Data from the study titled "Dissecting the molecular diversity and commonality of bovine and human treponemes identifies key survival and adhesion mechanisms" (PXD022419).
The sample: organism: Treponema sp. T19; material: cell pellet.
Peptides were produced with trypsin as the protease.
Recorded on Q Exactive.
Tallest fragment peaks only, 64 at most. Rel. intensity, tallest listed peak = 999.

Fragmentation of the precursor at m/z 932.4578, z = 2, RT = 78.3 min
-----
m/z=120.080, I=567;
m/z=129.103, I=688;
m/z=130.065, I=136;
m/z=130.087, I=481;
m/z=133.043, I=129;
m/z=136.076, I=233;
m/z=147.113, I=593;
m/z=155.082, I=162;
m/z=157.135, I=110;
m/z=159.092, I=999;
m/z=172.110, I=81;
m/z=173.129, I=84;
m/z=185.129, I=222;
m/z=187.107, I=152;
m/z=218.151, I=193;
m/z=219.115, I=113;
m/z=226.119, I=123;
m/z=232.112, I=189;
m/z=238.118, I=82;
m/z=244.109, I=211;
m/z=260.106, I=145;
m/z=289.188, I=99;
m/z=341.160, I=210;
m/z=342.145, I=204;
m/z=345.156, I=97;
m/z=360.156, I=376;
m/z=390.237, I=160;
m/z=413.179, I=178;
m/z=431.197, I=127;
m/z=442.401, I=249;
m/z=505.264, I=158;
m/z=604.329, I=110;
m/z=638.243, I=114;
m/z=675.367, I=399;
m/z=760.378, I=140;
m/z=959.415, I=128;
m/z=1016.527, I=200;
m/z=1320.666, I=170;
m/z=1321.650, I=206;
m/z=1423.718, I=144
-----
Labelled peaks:
y1	147.113
y2	218.151
y3	289.188
y4	390.237
y5	505.264
y6	604.329
y7	675.367
y10	1016.527
y14 2+	760.378
b2	244.109
b3	345.156
y1-H2O	129.103
y1-NH3	130.087
PG internal	155.082
LA-CO internal	157.135
LA internal	185.129
PGW internal	341.160
imm(Y)	136.076
imm(W)	159.092
ID: WGTPGWYNNLAVDTAAK, 0.99
Formula: C86H122N22O25
Theoretical neutral mass: 1862.8951 Da
Error: +3.2 ppm
Explained intensity: 60%
Bond coverage: 10 of 16
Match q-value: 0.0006
Neutral mass: 1862.901 Da
Stretches of unproven order: W1-G2, P4-Y7, N8-L10